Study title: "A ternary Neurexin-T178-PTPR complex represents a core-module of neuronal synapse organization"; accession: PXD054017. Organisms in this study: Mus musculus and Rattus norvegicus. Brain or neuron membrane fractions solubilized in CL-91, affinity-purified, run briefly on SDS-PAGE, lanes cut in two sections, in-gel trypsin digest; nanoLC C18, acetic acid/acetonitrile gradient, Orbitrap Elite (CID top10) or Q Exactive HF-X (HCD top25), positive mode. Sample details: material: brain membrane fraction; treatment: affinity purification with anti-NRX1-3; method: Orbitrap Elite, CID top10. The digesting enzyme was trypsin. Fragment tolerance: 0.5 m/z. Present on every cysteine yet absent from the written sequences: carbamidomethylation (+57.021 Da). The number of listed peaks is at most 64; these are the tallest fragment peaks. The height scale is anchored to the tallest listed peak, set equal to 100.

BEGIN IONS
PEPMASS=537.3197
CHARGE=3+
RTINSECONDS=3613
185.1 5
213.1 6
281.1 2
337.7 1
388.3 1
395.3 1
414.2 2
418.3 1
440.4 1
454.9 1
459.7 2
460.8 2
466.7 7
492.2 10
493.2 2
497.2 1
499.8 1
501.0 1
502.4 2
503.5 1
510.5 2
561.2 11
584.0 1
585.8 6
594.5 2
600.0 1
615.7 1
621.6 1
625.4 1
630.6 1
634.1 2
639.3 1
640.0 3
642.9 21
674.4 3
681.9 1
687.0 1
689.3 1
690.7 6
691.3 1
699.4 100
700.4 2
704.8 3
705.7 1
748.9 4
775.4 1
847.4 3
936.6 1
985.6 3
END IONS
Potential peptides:
- LVINGKPITIFQE[-18.0106]R	0.85
Formula: C75H124N20O19
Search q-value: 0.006
Precursor neutral mass: 1608.937 Da
Annotated peaks: {"y12²⁺": 699.4, "y11²⁺": 642.9, "y4": 561.2, "y12³⁺": 466.7, "b2": 213.1, "y10²⁺": 585.8, "a2": 185.1, "y13²⁺": 748.9, "y5": 674.4, "y8": 985.6, "y4²⁺": 281.1, "y11-H2O²⁺": 634.1}